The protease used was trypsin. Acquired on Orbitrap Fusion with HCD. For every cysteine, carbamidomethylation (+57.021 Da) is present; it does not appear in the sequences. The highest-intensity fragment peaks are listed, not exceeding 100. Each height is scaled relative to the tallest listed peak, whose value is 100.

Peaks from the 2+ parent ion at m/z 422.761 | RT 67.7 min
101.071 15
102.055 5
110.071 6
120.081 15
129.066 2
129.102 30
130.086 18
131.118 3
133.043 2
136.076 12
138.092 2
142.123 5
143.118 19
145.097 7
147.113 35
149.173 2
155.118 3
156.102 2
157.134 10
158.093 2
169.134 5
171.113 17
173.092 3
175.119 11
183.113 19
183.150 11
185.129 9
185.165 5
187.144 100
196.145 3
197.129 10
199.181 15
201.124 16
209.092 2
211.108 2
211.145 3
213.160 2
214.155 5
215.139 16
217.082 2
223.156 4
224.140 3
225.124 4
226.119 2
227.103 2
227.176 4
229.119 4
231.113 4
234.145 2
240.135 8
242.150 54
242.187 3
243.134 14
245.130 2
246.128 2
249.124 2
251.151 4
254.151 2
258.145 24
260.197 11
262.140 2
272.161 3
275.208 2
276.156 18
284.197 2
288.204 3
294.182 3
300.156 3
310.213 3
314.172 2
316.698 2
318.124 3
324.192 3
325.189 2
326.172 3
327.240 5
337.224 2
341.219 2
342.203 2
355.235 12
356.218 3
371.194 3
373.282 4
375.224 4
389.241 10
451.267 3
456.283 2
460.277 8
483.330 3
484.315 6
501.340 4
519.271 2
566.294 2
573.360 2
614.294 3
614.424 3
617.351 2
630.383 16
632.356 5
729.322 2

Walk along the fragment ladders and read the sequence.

Precursor m/z 422.761 at 2+ works out to 843.507 Da neutral mass.

Reading from the C-terminal end, the y series starts at water plus a proton (19.018):
y1 147.113: +128.095 = K
y2 276.156: +129.043 = E
y3 389.241: +113.085 = L/I
y4 460.277: +71.036 = A
y5 573.360: +113.083 = L/I
y6 630.383: +57.023 = G
Subtracting the last y ion from MH+: 214.13 = perhaps L/I + T (order unknown)

The b ions, taken from the N-terminus, build up from a proton (1.007):
b2 215.139: +214.132 = perhaps L/I + T (order unknown)
b3 272.161: +57.022 = G
b5 456.283: +184.122 = perhaps A + L/I (order unknown)
Gap between the last b ion and the whole peptide (MH+, less water): 370.22 = a stretch that the mass alone does not identify

Together the steps give [gap 214.132]GLALEK, with each open stretch written as its mass. Leu and Ile weigh the same, so both are written L.

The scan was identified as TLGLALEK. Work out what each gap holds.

214.132 Da is TL, whose residues add up to 214.132.
Total: 843.507 Da calculated, 843.507 Da from the precursor.

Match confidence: near certain, 99%
Fragment ions:
- y1, 147.113
- y2, 276.156
- y3, 389.241
- y4, 460.277
- y5, 573.360
- y6, 630.383
- b2, 215.139
- b3, 272.161
- b5, 456.283
- y1-H2O, 129.102
- y1-NH3, 130.086
- y2-H2O, 258.145
- b2-H2O, 197.129
- b3-H2O, 254.151
- a2, 187.144
- GLA internal, 242.150
- LGL internal, 284.197
- ALE internal, 314.172
- LGLA internal, 355.235
- immonium E, 102.055